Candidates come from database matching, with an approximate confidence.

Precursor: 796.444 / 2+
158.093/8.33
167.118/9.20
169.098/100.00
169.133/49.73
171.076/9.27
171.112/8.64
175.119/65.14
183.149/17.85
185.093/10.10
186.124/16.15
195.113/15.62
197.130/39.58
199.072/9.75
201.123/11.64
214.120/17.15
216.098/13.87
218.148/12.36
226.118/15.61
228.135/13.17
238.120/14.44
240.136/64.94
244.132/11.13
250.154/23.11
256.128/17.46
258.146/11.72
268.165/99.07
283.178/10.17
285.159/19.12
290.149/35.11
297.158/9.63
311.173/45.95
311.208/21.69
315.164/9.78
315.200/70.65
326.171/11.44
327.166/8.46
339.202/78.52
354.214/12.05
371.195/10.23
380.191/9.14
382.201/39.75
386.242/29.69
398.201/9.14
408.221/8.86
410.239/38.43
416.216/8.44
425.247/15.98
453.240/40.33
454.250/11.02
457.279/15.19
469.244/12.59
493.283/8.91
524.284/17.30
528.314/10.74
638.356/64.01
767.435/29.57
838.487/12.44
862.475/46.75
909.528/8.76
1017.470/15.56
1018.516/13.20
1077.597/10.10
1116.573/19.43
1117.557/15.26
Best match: APVAAATTAAPAAAAAPAK
Match probability: 0.99
Modified residues: none; Calculated monoisotopic mass: 1590.8730 Da; Bonds covered: 12 of 18; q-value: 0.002; Source protein: Large ribosomal subunit protein uL10 (RPLP0, P05388); Observed mass: 1590.873 Da
Peaks accounted for: {"169.098": "b2", "201.123": "y2-17", "214.120": "AAA internal", "218.148": "y2", "240.136": "AAP internal", "250.154": "b3-18", "268.165": "b3", "311.173": "AAPA internal", "311.208": "a4", "315.164": "AAAT internal", "315.200": "y3", "339.202": "b4", "386.242": "y4", "410.239": "b5", "457.279": "y5", "528.314": "y6", "767.435": "y9", "838.487": "y10", "909.528": "y11"}

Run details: The sample comes from Homo sapiens. Human chorionic villus samples from elective and missed abortions were used to compare protein solubilization methods for proteomics. Extracts in 2% SDS, 4% SDS or urea-thiourea were processed by 1DE-gel concentration with in-gel digestion or by in-solution digestion. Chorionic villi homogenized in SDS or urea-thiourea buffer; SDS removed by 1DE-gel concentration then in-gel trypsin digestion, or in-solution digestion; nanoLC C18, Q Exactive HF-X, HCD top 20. Recorded for this sample: material: chorionic villus. Digestion of the proteins employed trypsin.